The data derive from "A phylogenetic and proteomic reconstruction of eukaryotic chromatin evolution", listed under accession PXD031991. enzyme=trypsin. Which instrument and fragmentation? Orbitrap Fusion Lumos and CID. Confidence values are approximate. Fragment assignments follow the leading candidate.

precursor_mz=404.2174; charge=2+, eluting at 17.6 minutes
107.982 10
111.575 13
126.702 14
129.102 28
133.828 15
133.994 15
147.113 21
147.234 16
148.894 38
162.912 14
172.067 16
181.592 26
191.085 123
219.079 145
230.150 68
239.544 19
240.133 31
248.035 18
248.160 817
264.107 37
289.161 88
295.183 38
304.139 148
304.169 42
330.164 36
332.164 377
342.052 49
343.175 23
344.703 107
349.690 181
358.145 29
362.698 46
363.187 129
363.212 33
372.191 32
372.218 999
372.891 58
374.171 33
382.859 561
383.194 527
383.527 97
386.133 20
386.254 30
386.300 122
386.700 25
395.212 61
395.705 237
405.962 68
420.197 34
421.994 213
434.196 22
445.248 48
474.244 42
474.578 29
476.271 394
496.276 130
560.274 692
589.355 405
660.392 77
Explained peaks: {"y(1)-H2O": 129.10, "y(1)": 147.11, "a(2)": 191.09, "b(2)": 219.08, "y(2)-H2O": 230.15, "y(2)": 248.16, "y(5)++": 295.18, "a(3)": 304.17, "int IDT": 330.16, "b(3)": 332.16, "y(3)": 363.19, "parent-CH4SO++": 372.22, "parent-H2O++": 395.21, "parent-NH3++": 395.71, "b(4)": 445.25, "y(4)": 476.27, "b(5)-CH4SO": 496.28, "b(5)": 560.27, "y(5)": 589.36, "y(6)": 660.39}
Possible identities: {"M[+15.9949]AIIDTK": 0.99}
PTMs: oxidation on M1 | Formula: C34H62N8O12S | Calculated monoisotopic mass: 806.4208 Da | Error: -0.7 ppm | Bonds covered: 6 of 6 | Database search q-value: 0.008 | Order taken from the database: none